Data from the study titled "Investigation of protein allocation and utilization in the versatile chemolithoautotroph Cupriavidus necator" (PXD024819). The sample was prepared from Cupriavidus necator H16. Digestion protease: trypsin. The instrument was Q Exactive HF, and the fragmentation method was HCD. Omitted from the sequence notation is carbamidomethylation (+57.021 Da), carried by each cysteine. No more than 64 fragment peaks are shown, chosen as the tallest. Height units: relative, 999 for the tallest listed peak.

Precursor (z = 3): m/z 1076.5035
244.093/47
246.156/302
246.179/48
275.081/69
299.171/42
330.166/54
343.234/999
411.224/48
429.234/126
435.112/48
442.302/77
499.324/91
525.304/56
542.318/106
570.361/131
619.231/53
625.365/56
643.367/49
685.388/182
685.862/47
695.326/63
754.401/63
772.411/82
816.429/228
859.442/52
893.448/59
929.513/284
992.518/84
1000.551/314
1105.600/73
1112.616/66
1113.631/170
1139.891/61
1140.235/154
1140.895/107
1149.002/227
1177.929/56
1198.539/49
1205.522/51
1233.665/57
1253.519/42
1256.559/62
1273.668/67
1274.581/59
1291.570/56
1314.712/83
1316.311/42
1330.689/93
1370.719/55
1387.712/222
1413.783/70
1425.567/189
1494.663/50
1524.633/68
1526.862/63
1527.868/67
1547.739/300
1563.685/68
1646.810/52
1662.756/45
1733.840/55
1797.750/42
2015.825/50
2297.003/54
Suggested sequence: LVSEITESN[Deamidated]GSSSMASVCGGCLALMDAGVPVK
Reliability: highly likely, 90%
Mods: deamidation on N9 | Molecular formula: C132H223N35O50S4 | Matched intensity: 62% | Backbone bonds with an ion: 21 of 31 | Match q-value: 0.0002 | Organism: Cupriavidus necator | Neutral mass: 3226.489 Da | Order not fixed by the main ion series: L1-E4, N9-A15, V31-K32
Ion assignments:
244.093 → int. DAG
246.179 → y2
275.081 → int. CGG
330.166 → int. SEI
343.234 → y3
411.224 → b4-H2O
429.234 → b4
435.112 → int. CGGC
442.302 → y4
499.324 → y5
542.318 → b5
570.361 → y6
643.367 → b6
685.388 → y7
754.401 → b7-H2O
772.411 → b7
816.429 → y8
859.442 → b8
929.513 → y9
1000.551 → y10
1113.631 → y11
1273.668 → y12
1274.581 → b13-H2O
1330.689 → y13
1387.712 → y14
1494.663 → b15
1547.739 → y15
1563.685 → b16-H2O
1646.810 → y16
1662.756 → b17-H2O
1733.840 → y17